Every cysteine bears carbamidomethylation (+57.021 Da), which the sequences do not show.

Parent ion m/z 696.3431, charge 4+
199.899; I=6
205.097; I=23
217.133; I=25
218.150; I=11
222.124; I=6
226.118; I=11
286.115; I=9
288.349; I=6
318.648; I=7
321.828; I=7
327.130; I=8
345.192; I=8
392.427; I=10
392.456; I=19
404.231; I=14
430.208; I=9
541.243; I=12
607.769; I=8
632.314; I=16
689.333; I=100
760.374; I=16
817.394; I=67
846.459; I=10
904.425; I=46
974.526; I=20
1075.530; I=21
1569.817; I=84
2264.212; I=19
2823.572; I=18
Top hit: AGPFGQLFRPDNFVFGQSGAGNNWAK (confidence 90%)
Theoretical neutral mass: 2781.3412 Da; Error: +0.8 ppm; Backbone bonds with an ion: 10 of 25; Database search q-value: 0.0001; Neutral mass: 2781.343 Da
Labelled peaks: y2 at 218.150; y3 at 404.231; y5 at 632.314; y6 at 689.333; y7 at 760.374; y8 at 817.394; y9 at 904.425; b3 at 226.118; b5 at 430.208; b9 at 974.526; b6-NH3 at 541.243; int. FG at 205.097; int. GNN at 286.115; int. PDN at 327.130

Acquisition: Organism: Schistosoma mansoni. Conditions of this sample: material: esophageal fragment; time: adult, 45 days after mouse infection. Enzyme used for proteolysis: trypsin.